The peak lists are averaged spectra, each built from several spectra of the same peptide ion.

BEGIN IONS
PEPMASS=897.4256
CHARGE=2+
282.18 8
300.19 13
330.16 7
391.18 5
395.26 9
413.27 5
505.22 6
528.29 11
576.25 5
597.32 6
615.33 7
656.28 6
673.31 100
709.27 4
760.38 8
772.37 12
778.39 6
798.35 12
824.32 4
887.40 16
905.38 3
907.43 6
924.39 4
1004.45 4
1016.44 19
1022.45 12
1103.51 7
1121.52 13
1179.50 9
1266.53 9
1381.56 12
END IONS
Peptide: VVTIDSYEDVPANDEK (99%)
PTMs: none | Chemical formula: C77H120N18O31 | Theoretical neutral mass: 1792.8367 Da | Share of listed intensity explained: 96% | Bonds covered: 12 of 15
Identified fragments: 673.31 [y6]; 1016.44 [y9]; 887.40 [y8]; 1121.52 [b10]; 300.19 [b3]; 798.35 [y14^2]; 1022.45 [b9]; 772.37 [y7]; 1381.56 [y12]; 528.29 [b5]; 1179.50 [y10]; 1266.53 [y11]; 395.26 [b4-H2O]; 760.38 [b7-H2O]; 282.18 [b3-H2O]; 330.16 [internal TID]; 1103.51 [b10-H2O]; 615.33 [b6]; 656.28 [y6-NH3]; 505.22 [y4]; 778.39 [b7]; 597.32 [b6-H2O]; 907.43 [b8]; 413.27 [b4]; 576.25 [y5]; 391.18 [y3]; 1004.45 [b9-H2O]

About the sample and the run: The biological material was derived from Zea mays. Fragmentation technique: CID.